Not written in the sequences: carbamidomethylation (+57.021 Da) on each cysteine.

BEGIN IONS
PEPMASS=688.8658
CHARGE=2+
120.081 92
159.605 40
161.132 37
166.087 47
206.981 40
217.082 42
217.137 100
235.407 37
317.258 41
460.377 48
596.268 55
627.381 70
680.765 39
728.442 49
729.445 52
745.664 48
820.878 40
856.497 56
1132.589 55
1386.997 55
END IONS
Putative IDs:
- MLEFQTPELLR (prob. 90%)
Chemical formula: C62H101N15O18S
Theoretical neutral mass: 1375.7170 Da
Share of listed intensity explained: 41%
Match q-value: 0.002
Taxon: Homo sapiens
Observed mass: 1375.717 Da
Termini: one end was not made by the enzyme
Stretches of unproven order: M1-L2, E3-F4, P7-R11
Peaks accounted for: a2 (217.137), immonium F (120.081), y5 (627.381), y7 (856.497), y9 (1132.589), y6 (728.442)

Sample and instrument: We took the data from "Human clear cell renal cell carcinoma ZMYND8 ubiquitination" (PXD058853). Organism(s): Homo sapiens. Experimental condition: strain: HEK293T; material: cell lysate immunoprecipitate; genotype: overexpression of tagged ZMYND8, ubiquitin and SPOP. Proteolysis was carried out with trypsin. The mass spectrometer was LTQ Orbitrap Elite. Charge deconvolution was applied to those fragments whose charge was readable.